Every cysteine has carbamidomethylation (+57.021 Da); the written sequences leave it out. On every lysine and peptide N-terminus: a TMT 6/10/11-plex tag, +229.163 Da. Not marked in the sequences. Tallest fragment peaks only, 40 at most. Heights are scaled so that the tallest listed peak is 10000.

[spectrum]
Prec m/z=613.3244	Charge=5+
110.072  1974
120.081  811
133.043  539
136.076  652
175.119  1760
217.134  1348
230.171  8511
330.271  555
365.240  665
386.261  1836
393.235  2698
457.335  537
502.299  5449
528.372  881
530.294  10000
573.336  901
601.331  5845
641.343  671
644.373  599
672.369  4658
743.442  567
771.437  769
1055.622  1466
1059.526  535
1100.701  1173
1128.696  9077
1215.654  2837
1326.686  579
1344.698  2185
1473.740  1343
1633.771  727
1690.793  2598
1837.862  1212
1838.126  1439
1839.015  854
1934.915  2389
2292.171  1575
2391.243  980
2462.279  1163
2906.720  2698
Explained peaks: 530.294 b2 | 1128.696 b6 | 230.171 whole tag | 601.331 b3 | 502.299 a2 | 672.369 b4 | 1215.654 y8 | 393.235 b1 | 1690.793 y12 | 1934.915 y14 | 1344.698 y9 | 110.072 immonium H | 175.119 y1 | 2292.171 y15 | 1055.622 y7 | 1473.740 y10 | 1837.862 y13 | 1100.701 a6 | 2462.279 y17 | 2391.243 y16 | 573.336 a3 | 528.372 int AVK | 120.081 immonium F | 771.437 b5 | 1633.771 y11 | 641.343 y5 | 365.240 a1 | 136.076 immonium Y | 644.373 a4 | 1326.686 y9-H2O | 743.442 a5 | 133.043 immonium C(cam) | 457.335 int VK
Proposed peptides:
#1 YHAAVKPFGCEECGKGFVYR [99%]
Modified residues: only the fixed ones
Molecular formula: C131[13C]12H215N32[15N]3O35S2
Theoretical neutral mass: 3061.5875 Da
Share of listed intensity explained: 89%
Protein: Zinc finger protein 316 (ZNF316, A6NFI3)
Position in protein: 366-385

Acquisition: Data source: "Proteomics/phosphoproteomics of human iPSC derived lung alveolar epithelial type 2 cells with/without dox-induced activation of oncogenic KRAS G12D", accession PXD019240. Derived from Homo sapiens. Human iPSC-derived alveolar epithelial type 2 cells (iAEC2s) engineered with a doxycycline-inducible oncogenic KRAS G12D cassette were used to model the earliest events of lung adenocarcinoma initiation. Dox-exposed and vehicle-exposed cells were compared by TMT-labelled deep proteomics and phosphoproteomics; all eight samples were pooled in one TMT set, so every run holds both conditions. Experimental condition: strain: iPSC line with NKX2-1 GFP and SFTPC tdTomato reporters; material: iPSC-derived alveolar epithelial type 2 cells; genotype: doxycycline-inducible KRAS G12D in AAVS1; extract: whole proteome; tmt mix: doxycycline vs vehicle. The digest was prepared with trypsin. MS instrument: Q Exactive HF-X. Note that fragments of known charge are reported as if singly charged.